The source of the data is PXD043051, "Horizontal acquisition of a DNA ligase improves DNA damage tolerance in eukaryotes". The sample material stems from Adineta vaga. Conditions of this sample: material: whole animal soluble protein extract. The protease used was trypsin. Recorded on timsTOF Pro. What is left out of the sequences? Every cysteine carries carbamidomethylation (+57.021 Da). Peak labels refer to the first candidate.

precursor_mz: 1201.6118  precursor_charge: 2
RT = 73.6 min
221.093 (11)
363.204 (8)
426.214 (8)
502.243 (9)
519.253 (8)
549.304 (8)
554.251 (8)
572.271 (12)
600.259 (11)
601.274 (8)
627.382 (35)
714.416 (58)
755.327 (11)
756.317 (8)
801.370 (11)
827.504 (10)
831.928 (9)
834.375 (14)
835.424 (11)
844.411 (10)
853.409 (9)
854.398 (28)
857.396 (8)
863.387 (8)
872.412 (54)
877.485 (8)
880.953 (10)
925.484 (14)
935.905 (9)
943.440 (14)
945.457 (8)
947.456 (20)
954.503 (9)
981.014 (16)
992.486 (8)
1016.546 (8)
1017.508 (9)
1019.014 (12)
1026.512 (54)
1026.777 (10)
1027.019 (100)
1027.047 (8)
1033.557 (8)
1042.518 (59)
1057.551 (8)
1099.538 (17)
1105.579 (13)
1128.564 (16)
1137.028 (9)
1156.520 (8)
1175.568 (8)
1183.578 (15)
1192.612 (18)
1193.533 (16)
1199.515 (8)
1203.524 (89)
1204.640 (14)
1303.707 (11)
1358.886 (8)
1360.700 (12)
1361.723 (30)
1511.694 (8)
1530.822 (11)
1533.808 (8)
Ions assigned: y(5) (627.382), y(6) +S (714.416), y(7) +I (827.504), y(9) +DY (1105.579), y(11) +TP (1303.707), y(12) +G (1360.700), y(14) +AV (1530.822), b(6) (572.271), b(9) +SNV (872.412), b(10) +A (943.440), b(11) +V (1042.518), b(12) +G (1099.538), b(6)-H2O (554.251), b(8)-H2O (755.327), b(8)-NH3 (756.317), b(9)-H2O (854.398), b(13)-NH3 (1183.578), prec-H2O++ (1192.612)
Interpretation: ADGTVQSNVAVGTPDYISPEILR - 0.90
Elemental formula: C104H168N28O37
Monoisotopic mass: 2401.2125 Da
Precursor error: -1.4 ppm
Explained intensity: 36%
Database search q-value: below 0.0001
Neutral mass: 2401.209 Da